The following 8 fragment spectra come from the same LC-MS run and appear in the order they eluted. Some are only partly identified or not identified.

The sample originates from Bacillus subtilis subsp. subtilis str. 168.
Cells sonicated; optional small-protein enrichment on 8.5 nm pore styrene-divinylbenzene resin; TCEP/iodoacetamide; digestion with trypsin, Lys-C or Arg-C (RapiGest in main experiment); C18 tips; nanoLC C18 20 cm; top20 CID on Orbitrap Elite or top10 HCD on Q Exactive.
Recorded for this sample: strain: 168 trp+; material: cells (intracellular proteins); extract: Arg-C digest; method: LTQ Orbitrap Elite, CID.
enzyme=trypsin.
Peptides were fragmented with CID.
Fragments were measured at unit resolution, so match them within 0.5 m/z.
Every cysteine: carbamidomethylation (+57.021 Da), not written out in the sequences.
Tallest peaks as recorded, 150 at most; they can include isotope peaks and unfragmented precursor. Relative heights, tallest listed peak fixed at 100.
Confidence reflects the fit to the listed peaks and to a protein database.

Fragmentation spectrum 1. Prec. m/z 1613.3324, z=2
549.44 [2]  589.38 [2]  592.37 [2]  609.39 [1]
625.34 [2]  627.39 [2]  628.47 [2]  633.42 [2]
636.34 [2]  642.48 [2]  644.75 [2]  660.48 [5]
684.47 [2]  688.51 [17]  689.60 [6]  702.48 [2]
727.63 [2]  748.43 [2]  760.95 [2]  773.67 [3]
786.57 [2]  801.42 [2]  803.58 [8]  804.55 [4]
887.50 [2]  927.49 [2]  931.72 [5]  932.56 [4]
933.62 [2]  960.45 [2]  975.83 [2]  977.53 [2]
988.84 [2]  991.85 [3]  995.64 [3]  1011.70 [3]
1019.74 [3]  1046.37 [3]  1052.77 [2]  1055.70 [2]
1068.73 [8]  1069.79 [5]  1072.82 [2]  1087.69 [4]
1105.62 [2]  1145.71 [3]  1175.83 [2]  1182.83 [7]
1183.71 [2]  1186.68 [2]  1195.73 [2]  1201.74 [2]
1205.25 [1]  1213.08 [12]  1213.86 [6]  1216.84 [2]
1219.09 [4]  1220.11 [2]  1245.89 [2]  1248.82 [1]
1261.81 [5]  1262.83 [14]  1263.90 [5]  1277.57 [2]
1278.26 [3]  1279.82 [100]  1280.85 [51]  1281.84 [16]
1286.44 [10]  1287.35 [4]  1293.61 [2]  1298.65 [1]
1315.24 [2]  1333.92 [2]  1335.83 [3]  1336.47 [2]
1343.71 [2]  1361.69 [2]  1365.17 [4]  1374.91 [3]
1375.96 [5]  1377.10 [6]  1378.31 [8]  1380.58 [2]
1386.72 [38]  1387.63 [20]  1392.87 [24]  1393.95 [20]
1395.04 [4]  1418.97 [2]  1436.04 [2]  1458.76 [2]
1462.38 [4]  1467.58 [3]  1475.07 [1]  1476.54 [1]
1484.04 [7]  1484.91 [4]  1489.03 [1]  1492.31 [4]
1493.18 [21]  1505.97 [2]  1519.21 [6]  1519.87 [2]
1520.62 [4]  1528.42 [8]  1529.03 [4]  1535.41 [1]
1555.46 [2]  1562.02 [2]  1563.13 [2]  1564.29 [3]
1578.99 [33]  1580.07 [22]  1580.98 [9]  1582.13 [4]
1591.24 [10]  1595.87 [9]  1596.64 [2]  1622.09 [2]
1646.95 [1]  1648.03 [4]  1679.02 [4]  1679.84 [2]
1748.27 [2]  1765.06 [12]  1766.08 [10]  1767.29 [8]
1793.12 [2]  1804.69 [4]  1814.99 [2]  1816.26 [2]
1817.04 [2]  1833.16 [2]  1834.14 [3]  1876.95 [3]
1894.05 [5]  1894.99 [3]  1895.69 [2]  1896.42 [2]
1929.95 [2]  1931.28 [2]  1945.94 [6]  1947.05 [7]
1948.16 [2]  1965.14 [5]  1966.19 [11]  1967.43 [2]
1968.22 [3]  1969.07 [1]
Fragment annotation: y6+ 688.51, y7+ 803.58, y8+ 931.72, y9+ 1068.73, y10+ 1182.83, y11+ 1279.82, y12+ 1392.87, y13+ 1578.99, y15+ 1765.06, y16+ 1894.05, y17+ 1965.14, y21++ 1213.08, y24++ 1386.72, y26++ 1493.18, y27++ 1528.42, b16+ 1648.03, b17+ 1834.14, y11-NH3+ 1262.83, y12-H2O+ 1374.91, y6+ isotope 689.60, y7+ isotope 804.55, y8+ isotope 932.56, y9+ isotope 1069.79, y10+ isotope 1183.71, y11-NH3+ isotope 1263.90, y11+ isotope 1280.85, y12+ isotope 1393.95, y13+ isotope 1580.07, y15+ isotope 1766.08, y16+ isotope 1894.99
Top candidate: VAAPDTVFPFSQ[+0.9840]AESVWLPNHKDVLETAR (prob. 0.80); or VAAPDTVFPFSQAESVWLPNHKDVLETAR as its M+1 isotope (prob. 0.05)
The 1 Da shift has two readings: isotope or deamidation.
Organism: Bacillus subtilis

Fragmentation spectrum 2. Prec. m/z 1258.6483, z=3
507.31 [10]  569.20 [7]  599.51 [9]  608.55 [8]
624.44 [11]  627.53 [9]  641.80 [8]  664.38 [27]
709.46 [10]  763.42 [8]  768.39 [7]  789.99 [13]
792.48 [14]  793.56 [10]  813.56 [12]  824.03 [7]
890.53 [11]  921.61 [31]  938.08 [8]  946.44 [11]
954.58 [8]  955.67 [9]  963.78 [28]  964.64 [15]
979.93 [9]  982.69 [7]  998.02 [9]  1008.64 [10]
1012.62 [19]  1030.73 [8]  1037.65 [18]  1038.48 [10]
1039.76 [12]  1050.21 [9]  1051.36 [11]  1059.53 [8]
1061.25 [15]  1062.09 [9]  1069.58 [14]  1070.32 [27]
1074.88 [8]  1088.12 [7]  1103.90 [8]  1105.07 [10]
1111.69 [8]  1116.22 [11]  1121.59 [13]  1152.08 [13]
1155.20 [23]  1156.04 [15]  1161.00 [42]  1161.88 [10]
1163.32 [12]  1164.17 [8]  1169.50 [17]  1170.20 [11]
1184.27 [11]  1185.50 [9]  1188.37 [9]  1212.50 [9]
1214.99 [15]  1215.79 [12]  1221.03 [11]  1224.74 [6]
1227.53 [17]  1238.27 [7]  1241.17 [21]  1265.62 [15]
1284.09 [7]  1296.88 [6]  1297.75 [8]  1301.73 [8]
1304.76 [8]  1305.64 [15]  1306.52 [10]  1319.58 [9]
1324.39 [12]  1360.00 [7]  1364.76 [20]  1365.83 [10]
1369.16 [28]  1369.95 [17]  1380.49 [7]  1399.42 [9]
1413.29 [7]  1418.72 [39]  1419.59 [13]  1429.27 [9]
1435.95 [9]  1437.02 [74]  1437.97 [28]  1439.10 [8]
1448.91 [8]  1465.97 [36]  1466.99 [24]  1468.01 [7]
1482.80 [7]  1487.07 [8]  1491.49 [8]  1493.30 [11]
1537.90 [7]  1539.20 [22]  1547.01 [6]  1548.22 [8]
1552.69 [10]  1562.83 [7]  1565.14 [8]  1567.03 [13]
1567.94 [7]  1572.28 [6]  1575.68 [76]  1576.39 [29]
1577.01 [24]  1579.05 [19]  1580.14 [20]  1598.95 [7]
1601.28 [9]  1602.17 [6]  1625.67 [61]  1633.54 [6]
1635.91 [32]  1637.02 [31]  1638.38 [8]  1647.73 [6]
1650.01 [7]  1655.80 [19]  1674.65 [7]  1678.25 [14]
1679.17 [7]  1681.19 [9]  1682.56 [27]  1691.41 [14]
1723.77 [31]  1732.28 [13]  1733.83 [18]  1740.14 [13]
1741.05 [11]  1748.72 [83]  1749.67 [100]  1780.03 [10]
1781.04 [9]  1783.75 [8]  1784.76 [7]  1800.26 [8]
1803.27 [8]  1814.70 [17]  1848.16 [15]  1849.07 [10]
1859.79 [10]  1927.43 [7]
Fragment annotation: y6+ 664.38, y7+ 792.48, y8+ 921.61, y12+ 1364.76, y13+ 1465.97, y14+ 1579.05, y17++ 963.78, y19++ 1069.58, y22++ 1227.53, y26++ 1418.72, y29++ 1575.68, y30++ 1625.67, b7+ 624.44, b11+ 1037.65, b15+ 1437.02, b23++ 1155.20, b33++ 1691.41, b34++ 1748.72, b35++ 1814.70, y13-NH3+ 1448.91, b11+ isotope 1038.48, y12+ isotope 1365.83, b15+ isotope 1437.97, y13+ isotope 1466.99, y14+ isotope 1580.14
Top candidate: GGPVTLVGQEVKVGDQ[+0.9840]APDFTVLTNSLEEKSLADMK (prob. 0.50); or GGPVTLVGQEVKVGDQAPDFTVLTN[+0.9840]SLEEKSLADMK (prob. 0.25); or GGPVTLVGQ[+0.9840]EVKVGDQAPDFTVLTNSLEEKSLADMK (prob. 0.10)
Organism: Bacillus subtilis

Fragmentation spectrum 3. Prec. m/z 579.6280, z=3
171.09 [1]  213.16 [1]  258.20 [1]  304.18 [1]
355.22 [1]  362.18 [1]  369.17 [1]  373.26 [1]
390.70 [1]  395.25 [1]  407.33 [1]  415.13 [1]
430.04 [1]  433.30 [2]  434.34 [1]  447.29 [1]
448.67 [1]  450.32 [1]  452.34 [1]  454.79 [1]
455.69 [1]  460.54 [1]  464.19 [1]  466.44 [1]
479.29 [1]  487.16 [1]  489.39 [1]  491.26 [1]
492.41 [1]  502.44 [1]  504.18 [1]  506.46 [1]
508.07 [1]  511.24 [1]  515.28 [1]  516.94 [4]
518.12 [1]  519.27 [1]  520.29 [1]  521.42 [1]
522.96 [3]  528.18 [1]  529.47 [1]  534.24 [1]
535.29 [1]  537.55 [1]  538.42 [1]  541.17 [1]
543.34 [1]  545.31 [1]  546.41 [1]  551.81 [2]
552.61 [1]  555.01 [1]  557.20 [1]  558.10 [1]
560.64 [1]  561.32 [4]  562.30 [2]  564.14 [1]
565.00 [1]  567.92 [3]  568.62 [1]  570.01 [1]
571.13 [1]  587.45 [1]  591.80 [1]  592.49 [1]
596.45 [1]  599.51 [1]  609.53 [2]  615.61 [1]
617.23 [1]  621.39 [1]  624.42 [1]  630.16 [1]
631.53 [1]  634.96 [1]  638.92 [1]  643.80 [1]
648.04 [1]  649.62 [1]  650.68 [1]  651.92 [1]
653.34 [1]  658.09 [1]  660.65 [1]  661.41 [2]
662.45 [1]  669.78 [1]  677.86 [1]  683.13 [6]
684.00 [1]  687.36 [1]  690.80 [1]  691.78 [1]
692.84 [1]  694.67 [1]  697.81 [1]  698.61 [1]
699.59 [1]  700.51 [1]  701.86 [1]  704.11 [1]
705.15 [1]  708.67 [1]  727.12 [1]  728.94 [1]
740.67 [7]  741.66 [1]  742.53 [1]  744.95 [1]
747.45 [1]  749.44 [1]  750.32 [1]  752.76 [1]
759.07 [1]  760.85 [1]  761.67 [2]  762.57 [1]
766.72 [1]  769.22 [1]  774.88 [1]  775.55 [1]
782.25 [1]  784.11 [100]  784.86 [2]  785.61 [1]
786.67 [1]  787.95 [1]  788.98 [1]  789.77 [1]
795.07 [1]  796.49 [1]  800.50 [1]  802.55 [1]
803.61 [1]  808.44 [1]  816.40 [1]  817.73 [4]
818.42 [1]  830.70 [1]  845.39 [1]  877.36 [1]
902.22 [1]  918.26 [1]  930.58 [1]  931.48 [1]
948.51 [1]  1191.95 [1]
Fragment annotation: y10++ 609.53, y11++ 683.13, y12++ 740.67, y13++ 784.11, y13+++ 522.96
Top candidate: GISDFN[+0.9840]SILKDIEER (prob. 0.95)
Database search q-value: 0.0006 | Organism: Bacillus subtilis

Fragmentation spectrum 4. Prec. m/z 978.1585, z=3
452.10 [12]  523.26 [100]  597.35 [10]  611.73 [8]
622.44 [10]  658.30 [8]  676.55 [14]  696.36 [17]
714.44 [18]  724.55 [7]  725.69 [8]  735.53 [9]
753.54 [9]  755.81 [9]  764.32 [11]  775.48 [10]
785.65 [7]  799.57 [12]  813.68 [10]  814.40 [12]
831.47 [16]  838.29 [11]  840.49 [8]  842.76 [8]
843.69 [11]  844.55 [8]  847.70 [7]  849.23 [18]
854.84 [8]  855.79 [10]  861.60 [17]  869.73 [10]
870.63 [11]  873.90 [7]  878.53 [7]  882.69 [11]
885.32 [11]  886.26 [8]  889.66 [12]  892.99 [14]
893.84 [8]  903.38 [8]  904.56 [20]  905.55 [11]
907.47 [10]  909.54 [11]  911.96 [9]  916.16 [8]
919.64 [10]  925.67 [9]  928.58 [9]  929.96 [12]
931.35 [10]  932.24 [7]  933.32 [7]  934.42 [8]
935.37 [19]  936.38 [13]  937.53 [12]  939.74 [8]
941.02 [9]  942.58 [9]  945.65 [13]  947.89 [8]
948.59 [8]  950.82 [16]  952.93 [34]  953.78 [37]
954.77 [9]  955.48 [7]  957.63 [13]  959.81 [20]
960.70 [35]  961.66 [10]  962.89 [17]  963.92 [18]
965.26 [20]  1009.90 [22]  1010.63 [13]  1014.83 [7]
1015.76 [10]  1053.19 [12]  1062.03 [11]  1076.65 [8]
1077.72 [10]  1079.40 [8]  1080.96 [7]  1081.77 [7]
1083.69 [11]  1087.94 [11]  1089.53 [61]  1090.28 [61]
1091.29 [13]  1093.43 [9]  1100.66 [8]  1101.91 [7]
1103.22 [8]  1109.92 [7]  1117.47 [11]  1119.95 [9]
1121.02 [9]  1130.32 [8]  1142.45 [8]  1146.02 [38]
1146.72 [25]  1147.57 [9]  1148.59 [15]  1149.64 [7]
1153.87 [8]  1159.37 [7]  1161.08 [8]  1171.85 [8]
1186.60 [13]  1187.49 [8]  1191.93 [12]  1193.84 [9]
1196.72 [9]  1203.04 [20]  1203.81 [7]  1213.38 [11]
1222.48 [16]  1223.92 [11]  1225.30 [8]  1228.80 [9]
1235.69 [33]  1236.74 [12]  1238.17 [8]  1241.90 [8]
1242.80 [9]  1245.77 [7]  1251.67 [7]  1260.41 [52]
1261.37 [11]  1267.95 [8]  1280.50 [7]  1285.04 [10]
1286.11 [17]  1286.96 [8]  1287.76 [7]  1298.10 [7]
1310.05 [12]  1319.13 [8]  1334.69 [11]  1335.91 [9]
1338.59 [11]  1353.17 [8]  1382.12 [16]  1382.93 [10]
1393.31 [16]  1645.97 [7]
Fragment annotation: y7+ 775.48, y8+ 904.56, y10+ 1148.59, y11+ 1235.69, y12+ 1334.69, y18++ 1009.90, y20++ 1101.91, b12+ 1242.80, b14++ 735.53, b17++ 892.99, b18++ 950.82, b22++ 1186.60, y6-H2O+ 658.30, b16-H2O++ 840.49, y8+ isotope 905.55, y10+ isotope 1149.64, y11+ isotope 1236.74
Top candidate: SN[+0.9840]LTLEAIAKAENLEVSDEEVDAELTK (prob. 0.55); or SNLTLEAIAKAEN[+0.9840]LEVSDEEVDAELTK (prob. 0.25)
The peaks do not settle the modification site.

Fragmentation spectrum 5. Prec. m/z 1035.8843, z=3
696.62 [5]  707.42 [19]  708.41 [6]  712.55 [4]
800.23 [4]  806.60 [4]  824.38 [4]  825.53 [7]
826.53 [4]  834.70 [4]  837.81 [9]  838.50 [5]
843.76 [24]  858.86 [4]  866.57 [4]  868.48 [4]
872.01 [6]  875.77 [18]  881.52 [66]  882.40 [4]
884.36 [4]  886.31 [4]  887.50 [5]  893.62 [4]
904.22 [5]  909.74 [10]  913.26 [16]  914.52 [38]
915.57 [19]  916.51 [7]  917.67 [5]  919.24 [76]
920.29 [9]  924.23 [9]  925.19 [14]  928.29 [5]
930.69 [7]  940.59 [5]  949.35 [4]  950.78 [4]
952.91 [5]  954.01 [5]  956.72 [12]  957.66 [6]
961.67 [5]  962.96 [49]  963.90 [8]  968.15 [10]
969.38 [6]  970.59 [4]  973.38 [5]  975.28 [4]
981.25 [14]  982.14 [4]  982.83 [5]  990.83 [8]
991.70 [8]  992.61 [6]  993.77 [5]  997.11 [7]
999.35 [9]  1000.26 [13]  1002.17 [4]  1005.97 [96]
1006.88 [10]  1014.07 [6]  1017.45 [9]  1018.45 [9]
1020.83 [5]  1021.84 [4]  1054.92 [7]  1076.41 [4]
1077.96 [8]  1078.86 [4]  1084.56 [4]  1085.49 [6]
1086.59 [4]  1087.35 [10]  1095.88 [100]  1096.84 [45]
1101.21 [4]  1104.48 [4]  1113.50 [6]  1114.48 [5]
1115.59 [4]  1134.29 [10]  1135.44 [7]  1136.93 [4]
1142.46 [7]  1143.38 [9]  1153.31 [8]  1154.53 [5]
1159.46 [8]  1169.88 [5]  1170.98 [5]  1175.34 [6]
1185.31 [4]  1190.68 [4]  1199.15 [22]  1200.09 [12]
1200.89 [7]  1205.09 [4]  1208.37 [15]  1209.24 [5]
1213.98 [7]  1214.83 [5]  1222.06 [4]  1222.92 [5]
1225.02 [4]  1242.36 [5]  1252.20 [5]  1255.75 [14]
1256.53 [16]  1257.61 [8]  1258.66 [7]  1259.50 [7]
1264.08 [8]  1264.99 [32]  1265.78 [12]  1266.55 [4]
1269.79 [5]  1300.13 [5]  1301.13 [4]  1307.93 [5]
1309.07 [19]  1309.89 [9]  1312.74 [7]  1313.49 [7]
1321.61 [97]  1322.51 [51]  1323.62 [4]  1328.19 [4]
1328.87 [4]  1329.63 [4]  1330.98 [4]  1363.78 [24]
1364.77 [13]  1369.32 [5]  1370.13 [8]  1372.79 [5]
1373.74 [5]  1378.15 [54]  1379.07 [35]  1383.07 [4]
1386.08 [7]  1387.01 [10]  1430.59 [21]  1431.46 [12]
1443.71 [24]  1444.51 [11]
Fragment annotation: y8+ 914.52, y23++ 1309.07, b10+ 973.38, b18++ 981.25, b20++ 1095.88, b23++ 1264.99, b24++ 1321.61, b24+++ 881.52, b25++ 1378.15, b25+++ 919.24, b26++ 1443.71, b26+++ 962.96, b27+++ 1005.97, y8+ isotope 915.57
Top candidate: MIDGATAQNALNHIKRLLN[+0.9840]DPQLILMEA as its M+1 isotope (prob. 0.35); or MIDGATAQNALN[+0.9840]HIKRLLNDPQLILMEA as its M+1 isotope (prob. 0.30); or MIDGATAQN[+0.9840]ALNHIKRLLNDPQLILMEA as its M+1 isotope (prob. 0.15)

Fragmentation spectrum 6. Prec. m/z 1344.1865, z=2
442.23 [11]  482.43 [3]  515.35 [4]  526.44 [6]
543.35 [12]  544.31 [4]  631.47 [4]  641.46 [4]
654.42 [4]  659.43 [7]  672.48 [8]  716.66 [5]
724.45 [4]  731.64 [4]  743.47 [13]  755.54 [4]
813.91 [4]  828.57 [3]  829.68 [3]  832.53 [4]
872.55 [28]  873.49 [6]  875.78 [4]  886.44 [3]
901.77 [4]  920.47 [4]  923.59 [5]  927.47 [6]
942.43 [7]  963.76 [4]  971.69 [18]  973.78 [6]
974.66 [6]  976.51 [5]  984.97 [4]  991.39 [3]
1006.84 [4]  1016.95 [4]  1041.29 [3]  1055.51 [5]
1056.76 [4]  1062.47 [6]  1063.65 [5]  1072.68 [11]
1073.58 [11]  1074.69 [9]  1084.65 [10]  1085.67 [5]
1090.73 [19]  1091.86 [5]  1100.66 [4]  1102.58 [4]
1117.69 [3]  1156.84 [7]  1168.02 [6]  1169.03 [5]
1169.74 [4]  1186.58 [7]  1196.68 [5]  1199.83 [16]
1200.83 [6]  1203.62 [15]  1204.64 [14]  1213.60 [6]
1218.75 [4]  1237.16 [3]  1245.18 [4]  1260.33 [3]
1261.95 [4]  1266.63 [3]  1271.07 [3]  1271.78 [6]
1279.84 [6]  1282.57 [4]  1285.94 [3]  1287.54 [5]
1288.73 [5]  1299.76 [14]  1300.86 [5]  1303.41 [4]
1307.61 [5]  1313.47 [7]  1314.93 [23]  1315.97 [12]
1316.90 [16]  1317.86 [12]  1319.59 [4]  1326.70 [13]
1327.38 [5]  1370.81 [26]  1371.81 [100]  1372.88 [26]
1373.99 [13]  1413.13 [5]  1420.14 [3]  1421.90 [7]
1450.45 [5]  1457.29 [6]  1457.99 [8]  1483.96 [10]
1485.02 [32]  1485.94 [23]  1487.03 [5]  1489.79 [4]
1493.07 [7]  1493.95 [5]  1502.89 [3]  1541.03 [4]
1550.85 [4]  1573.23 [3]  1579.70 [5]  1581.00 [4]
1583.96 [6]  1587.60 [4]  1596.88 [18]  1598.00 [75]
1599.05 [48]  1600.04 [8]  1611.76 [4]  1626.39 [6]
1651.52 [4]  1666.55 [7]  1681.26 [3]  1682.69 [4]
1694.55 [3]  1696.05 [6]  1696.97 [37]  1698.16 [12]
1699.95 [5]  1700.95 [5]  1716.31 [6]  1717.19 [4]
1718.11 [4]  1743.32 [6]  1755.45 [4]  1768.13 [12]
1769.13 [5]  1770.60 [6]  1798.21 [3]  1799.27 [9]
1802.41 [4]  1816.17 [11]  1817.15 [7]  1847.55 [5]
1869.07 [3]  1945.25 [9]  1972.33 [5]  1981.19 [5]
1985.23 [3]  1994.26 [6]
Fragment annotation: y4+ 442.23, y5+ 543.35, y6+ 672.48, y7+ 743.47, y8+ 872.55, y9+ 971.69, y10+ 1084.65, y11+ 1199.83, y12+ 1314.93, y13+ 1371.81, y14+ 1485.02, y15+ 1598.00, y16+ 1696.97, y17+ 1768.13, b8+ 920.47, b10+ 1090.73, b11+ 1203.62, b12+ 1316.90, b17+ 1816.17, b18+ 1945.25, y5-NH3+ 526.44, y15-NH3+ 1581.00, y19-H2O+ 1994.26, b6-NH3+ 659.43, b7-H2O+ 755.54, b9-NH3+ 974.66, b10-H2O+ 1072.68, b10-NH3+ 1073.58, b12-NH3+ 1299.76, b16-NH3+ 1699.95, y5+ isotope 544.31, y8+ isotope 873.49, b10-NH3+ isotope 1074.69, y10+ isotope 1085.67, b10+ isotope 1091.86, y11+ isotope 1200.83, b11+ isotope 1204.64, b12-NH3+ isotope 1300.86, y12+ isotope 1315.97, b12+ isotope 1317.86, y13+ isotope 1372.88, y14+ isotope 1485.94, y15+ isotope 1599.05, y16+ isotope 1698.16, b16-NH3+ isotope 1700.95, y17+ isotope 1769.13, b17+ isotope 1817.15
Top candidate: NFIGDEPFAVLLGDDIVQ[+0.9840]AETPGLR (prob. 0.99)
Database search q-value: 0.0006 | Organism: Bacillus subtilis

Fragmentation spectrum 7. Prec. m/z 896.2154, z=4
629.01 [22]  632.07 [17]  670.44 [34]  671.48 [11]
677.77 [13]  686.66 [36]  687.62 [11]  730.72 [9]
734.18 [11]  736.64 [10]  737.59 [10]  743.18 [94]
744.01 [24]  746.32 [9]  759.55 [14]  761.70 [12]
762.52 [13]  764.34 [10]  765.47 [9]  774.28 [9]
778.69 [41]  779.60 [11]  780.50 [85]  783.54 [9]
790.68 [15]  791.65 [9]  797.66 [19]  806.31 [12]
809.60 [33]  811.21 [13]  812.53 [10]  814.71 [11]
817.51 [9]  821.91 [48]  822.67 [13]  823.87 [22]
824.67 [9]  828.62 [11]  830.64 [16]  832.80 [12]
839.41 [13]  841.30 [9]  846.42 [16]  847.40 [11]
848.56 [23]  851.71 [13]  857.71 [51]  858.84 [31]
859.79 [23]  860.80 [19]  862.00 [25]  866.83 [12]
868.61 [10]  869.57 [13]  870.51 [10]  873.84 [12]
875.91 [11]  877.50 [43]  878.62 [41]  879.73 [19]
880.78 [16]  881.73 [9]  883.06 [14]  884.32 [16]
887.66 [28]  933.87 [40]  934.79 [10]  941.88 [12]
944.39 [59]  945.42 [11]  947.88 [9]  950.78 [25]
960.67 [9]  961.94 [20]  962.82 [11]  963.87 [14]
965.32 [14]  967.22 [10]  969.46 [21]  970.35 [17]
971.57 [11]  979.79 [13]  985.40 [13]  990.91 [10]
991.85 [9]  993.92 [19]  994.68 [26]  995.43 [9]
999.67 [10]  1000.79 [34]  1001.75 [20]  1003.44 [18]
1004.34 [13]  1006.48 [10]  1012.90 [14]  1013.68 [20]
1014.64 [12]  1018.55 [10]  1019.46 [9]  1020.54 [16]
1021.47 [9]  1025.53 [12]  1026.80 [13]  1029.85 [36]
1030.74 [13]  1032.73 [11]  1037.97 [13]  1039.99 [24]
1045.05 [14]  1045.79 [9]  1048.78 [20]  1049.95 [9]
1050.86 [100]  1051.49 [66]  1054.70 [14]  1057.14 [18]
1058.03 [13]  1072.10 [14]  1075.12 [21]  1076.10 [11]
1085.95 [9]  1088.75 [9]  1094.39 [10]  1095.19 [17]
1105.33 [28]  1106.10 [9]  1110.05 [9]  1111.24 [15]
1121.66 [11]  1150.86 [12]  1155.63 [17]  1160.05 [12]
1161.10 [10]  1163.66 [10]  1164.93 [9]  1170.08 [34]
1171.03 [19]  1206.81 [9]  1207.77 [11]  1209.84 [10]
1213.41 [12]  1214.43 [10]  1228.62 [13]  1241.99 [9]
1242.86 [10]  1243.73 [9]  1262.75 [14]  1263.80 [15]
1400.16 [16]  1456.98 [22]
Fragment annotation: none
Top candidate: none found

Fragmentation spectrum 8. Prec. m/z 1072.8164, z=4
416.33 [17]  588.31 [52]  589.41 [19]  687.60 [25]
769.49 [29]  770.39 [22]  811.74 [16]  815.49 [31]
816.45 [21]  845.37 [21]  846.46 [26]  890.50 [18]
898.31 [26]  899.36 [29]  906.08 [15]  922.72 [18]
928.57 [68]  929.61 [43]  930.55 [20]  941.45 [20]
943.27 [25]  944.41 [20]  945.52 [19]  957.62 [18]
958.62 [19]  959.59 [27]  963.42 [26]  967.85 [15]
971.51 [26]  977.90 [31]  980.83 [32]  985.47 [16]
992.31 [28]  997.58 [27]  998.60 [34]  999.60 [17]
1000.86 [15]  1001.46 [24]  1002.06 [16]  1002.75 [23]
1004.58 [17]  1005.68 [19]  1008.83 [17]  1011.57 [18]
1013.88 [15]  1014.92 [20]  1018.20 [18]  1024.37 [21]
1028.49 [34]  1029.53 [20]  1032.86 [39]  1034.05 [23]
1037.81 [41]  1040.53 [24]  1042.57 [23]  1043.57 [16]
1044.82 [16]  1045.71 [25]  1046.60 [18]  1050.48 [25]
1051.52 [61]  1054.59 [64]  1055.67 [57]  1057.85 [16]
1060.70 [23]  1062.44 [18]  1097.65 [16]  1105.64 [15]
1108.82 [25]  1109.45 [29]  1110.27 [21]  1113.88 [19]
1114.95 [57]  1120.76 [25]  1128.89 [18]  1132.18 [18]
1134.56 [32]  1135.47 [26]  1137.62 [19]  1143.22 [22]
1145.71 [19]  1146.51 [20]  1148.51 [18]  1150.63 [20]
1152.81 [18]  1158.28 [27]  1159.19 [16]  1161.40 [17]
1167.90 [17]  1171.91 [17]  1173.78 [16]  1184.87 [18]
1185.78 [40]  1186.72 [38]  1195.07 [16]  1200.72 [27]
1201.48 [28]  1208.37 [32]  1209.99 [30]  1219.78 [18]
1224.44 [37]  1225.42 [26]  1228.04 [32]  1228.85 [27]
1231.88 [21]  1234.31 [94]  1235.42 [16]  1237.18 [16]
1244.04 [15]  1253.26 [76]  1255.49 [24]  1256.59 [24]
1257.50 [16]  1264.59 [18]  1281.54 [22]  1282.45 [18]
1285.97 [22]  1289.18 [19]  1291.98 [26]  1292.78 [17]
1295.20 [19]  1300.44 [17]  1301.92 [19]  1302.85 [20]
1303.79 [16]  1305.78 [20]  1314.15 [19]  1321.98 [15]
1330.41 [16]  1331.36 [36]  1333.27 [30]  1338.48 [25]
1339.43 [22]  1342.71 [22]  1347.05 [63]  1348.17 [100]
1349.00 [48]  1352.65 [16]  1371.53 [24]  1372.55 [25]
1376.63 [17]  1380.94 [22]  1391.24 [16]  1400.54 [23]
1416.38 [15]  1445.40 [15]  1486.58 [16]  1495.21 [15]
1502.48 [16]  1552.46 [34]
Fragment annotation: y4+ 416.33, y6+ 588.31, y7+ 687.60, y8+ 815.49, y9+ 928.57, y11+ 1128.89, y24++ 1302.85, b9+ 959.59, b19++ 1109.45, b20++ 1152.81, b21++ 1209.99, b23++ 1331.36, b24++ 1380.94, b26++ 1502.48, b33+++ 1234.31, b34+++ 1253.26, b37+++ 1348.17, y12+ or b11+ 1185.78, y6+ isotope 589.41, y8+ isotope 816.45, y9+ isotope 929.61
Top candidate: SIKAEEISTLIKQ[+0.9840]QIQNYQSDIEVQDVGTVIQVGDGIAR as its M+1 isotope (prob. 0.25); or SIKAEEISTLIKQQ[+0.9840]IQNYQSDIEVQDVGTVIQ[+0.9840]VGDGIAR (prob. 0.15); or SIKAEEISTLIKQ[+0.9840]QIQNYQSDIEVQDVGTVIQ[+0.9840]VGDGIAR (prob. 0.10); or SIKAEEISTLIKQQIQN[+0.9840]YQSDIEVQDVGTVIQ[+0.9840]VGDGIAR (prob. 0.10)